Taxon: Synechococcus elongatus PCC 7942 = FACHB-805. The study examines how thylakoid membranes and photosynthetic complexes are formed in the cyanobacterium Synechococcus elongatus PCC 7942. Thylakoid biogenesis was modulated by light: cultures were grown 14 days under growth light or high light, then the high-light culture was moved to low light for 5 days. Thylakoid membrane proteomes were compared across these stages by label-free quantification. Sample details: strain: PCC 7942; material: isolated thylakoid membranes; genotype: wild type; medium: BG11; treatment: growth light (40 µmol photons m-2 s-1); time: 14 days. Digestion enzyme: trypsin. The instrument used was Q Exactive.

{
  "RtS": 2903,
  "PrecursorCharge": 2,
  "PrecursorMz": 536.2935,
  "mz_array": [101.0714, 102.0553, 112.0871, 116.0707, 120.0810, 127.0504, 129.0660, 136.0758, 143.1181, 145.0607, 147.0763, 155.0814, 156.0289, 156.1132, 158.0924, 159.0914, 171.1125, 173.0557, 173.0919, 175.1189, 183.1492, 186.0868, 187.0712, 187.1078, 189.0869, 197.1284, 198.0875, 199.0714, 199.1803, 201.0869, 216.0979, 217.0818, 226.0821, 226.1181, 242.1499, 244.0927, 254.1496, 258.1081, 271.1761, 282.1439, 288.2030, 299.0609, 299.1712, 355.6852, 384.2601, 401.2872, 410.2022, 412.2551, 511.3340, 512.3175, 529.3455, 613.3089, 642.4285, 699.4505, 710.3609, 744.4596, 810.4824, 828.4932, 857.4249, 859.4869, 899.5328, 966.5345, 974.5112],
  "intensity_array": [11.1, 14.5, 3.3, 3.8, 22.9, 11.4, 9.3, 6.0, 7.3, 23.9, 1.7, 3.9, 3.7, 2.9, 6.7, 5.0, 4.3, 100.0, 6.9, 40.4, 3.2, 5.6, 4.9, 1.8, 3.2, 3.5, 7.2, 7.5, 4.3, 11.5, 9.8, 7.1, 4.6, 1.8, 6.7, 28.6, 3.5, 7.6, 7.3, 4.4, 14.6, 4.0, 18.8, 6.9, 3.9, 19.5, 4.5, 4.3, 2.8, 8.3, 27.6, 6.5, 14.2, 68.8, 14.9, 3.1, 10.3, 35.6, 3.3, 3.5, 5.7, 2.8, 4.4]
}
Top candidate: DGAEGLQLIR, probability 99%
PTMs: none; Theoretical neutral mass: 1070.5720 Da; Error: +0.4 ppm; Share of listed intensity explained: 76%; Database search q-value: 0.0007; Protein match: Response regulator receiver domain protein (CheY-like) (Synpcc7942_1110, Q31P79); Order not fixed by the main ion series: D1-G2
Matched peaks:
175.1189 y1
288.2030 y2
401.2872 y3
529.3455 y4
642.4285 y5
699.4505 y6
828.4932 y7
899.5328 y8
173.0557 b2
244.0927 b3
158.0924 y1-17
271.1761 y2-17
384.2601 y3-17
511.3340 y4-18
512.3175 y4-17
810.4824 y7-18
226.0821 b3-18
145.0607 a2
216.0979 a3
129.0660 internal-GA
143.1181 internal-GL-28
171.1125 internal-GL
173.0919 internal-AE-28
187.0712 internal-EG
201.0869 internal-AE
242.1499 internal-LQ
258.1081 internal-GAE
299.1712 internal-GLQ
412.2551 internal-GLQL
101.0714 imm Q
102.0553 imm E
112.0871 imm R-17